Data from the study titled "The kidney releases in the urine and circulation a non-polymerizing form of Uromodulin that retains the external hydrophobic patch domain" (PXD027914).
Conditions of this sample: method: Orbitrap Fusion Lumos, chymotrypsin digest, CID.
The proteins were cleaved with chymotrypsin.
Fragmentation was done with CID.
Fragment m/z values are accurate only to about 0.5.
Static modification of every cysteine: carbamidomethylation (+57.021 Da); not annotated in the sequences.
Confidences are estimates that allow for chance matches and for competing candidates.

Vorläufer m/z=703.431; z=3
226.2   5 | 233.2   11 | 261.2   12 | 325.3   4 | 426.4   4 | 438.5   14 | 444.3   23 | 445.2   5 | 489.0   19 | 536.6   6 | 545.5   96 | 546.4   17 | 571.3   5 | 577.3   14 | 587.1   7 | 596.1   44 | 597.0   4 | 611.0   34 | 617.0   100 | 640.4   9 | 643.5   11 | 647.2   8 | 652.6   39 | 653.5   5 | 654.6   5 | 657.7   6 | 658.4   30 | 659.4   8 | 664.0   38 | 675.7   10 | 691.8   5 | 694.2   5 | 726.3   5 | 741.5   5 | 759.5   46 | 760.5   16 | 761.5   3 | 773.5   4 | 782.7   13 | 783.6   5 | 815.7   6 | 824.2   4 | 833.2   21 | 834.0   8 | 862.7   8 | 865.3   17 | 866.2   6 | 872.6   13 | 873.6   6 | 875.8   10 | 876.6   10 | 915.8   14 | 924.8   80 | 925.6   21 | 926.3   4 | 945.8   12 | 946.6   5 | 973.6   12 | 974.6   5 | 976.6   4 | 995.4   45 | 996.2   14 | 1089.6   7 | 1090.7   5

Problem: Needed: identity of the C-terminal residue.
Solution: Threonine, i.e. T.

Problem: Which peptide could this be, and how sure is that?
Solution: IFPPKPKDVLTITLTPKVT
Probability correct: 0.99

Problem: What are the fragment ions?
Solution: 444.3 (y4), 545.5 (y5 +T), 658.4 (y6 +L), 759.5 (y7 +T), 872.6 (y8 +I), 973.6 (y9 +T), 924.8 (y17^2+), 617.0 (y17^3+), 261.2 (b2 +IF), 675.7 (b12^2+), 782.7 (b14^2+ +TL), 833.2 (b15^2+ +T), 945.8 (b17^2+ +PK), 995.4 (b18^2+ +V), 664.0 (b18^3+), 426.4 (y4-H2O), 640.4 (y6-H2O), 741.5 (y7-H2O), 773.5 (b14-H2O^2+), 233.2 (a2), 445.2 (y4 iso1), 546.4 (y5 iso1), 659.4 (y6 iso1), 760.5 (y7 iso1), 873.6 (y8 iso1), 974.6 (y9 iso1)

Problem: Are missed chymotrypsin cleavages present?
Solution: 2, C-terminal to L10 and L14.

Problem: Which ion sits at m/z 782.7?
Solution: m/z 782.7 represents b14^2+, namely the first 14 residues (IFPPKPKDVLTITL), charge 2+.

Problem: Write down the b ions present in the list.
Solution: b2, b12, b14, b15, b17 and b18.